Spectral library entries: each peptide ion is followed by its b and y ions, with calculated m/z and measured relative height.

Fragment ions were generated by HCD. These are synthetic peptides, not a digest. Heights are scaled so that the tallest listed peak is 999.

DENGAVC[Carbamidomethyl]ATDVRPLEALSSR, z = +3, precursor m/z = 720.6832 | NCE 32
175.119 69 y1
245.077 199 b2
359.120 45 b3
416.141 91 b4
487.178 66 b5
514.796 21 y9(2+)
533.304 51 y5
564.330 711 y10(2+)
621.844 73 y11(2+)
672.367 126 y12(2+)
707.886 230 y13(2+)
787.901 999 y14(2+)
837.436 712 y15(2+)
872.484 132 y8
872.954 187 y16(2+)
901.465 357 y17(2+)
958.486 267 y18(2+)

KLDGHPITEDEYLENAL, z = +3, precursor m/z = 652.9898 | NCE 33
132.102 270 y1
203.139 216 y2
242.186 26 b2
317.182 45 y3
357.213 33 b3
381.219 24 b7(2+)
431.743 24 b8(2+)
496.264 30 b9(2+)
551.294 339 b5
553.777 339 b10(2+)
618.299 999 b11(2+)
699.830 810 b12(2+)
756.372 263 b13(2+)
761.430 97 b7
820.894 115 b14(2+)
991.521 35 b9
1106.548 60 b10
1235.590 175 b11
1398.654 71 b12

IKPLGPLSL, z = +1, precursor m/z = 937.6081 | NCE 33
219.134 42 y2
242.186 57 b2
339.239 63 b3
429.271 238 y4
486.292 285 y5
509.345 38 b5
599.376 44 y6
606.397 36 b6
696.429 999 y7
719.481 31 b7
806.513 63 b8
824.524 180 y8

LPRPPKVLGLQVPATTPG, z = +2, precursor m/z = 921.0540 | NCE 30
173.092 839 y2
211.144 44 b2
274.140 266 y3
367.245 277 b3
375.187 35 y4
536.355 64 b10(2+)
543.277 548 y6
600.385 255 b11(2+)
642.346 43 y7
649.919 490 b12(2+)
689.446 67 b6
698.445 93 b13(2+)
733.964 145 b14(2+)
784.488 104 b15(2+)
788.514 140 b7
835.012 200 b16(2+)
901.598 112 b8
958.620 73 b9
1071.704 112 b10
1199.762 302 b11
1298.831 999 b12
1466.921 84 b14
1567.968 52 b15
1669.016 119 b16

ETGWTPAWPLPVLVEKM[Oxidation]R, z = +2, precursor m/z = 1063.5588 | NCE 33
175.119 142 y1
450.249 79 y3
474.198 81 b4
575.246 117 b5
579.292 90 y4
692.394 87 y11(2+)
776.439 135 y13(2+)
791.444 76 y6
929.415 96 b8
987.566 385 y8
1100.650 87 y9
1197.702 999 y10
1383.782 126 y11
1551.872 490 y13

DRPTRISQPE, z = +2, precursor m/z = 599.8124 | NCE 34
148.060 16 y1
245.113 312 y2
272.135 118 b2
313.672 22 b5(2+)
370.214 7 b6(2+)
373.172 5 y3
413.730 19 b7(2+)
470.236 4 b4
477.759 105 b8(2+)
526.286 26 b9(2+)
542.299 999 y9(2+)
573.288 2 y5
626.337 4 b5
729.389 3 y6
739.421 1 b6
826.453 2 b7
830.437 3 y7
927.489 104 y8
954.512 2 b8

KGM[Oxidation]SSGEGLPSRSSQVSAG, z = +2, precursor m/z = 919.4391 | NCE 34
147.076 38 y2
186.124 57 b2
234.108 68 y3
333.159 84 b3
420.191 42 b4
461.235 23 y5
507.223 50 b5
564.245 21 b6
602.293 26 b12(2+)
645.809 18 b13(2+)
666.331 34 y14(2+)
689.325 59 b14(2+)
693.287 112 b7
753.354 255 b15(2+)
753.363 255 y16(2+)
791.401 68 y8
802.888 253 b16(2+)
846.404 201 b17(2+)
855.392 35 y18(2+)
863.393 250 b9
878.433 369 y9
881.923 134 b18(2+)
975.485 999 y10
1088.569 70 y11
1145.591 400 y12
1274.634 66 y13
1331.655 136 y14
1418.687 98 y15
1505.701 51 b15
1505.719 51 y16

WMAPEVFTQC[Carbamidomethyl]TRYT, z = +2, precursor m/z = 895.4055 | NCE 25
283.129 31 y2
318.127 609 b2
389.164 435 b3
439.230 66 y3
486.217 21 b4
540.278 82 y4
615.260 31 b5
700.308 156 y5
701.327 826 y11(2+)
714.328 86 b6
736.846 453 y12(2+)
828.367 178 y6
835.876 27 b13(2+)
861.396 31 b7
929.415 350 y7
1076.483 538 y8
1175.551 208 y9
1304.594 97 y10
1401.647 999 y11
1472.684 359 y12
1603.724 33 y13

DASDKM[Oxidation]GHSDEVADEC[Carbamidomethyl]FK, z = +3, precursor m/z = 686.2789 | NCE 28
147.113 77 y1
187.071 261 b2
274.103 58 b3
294.181 100 y2
389.130 23 b4
429.674 230 b8(2+)
454.212 136 y3
473.190 130 b9(2+)
530.704 210 b10(2+)
583.254 236 y4
595.225 384 b11(2+)
644.759 251 b12(2+)
668.777 69 y11(2+)
680.278 999 b13(2+)
697.288 51 y12(2+)
698.281 237 y5
737.791 185 b14(2+)
769.319 608 y6
770.806 104 y13(2+)
802.312 83 b15(2+)
834.853 167 y14(2+)
858.341 66 b8
868.387 289 y7
882.328 55 b16(2+)
892.367 143 y15(2+)
935.883 422 y16(2+)
997.430 188 y8
1112.456 152 y9
1199.489 232 y10

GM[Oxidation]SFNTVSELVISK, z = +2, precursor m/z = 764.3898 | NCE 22
147.113 150 y1
205.064 292 b2
234.145 621 y2
292.096 398 b3
347.229 575 y3
439.165 309 b4
553.208 368 b5
688.424 329 y6
775.456 999 y7
874.524 336 y8
975.572 312 y9
1089.615 555 y10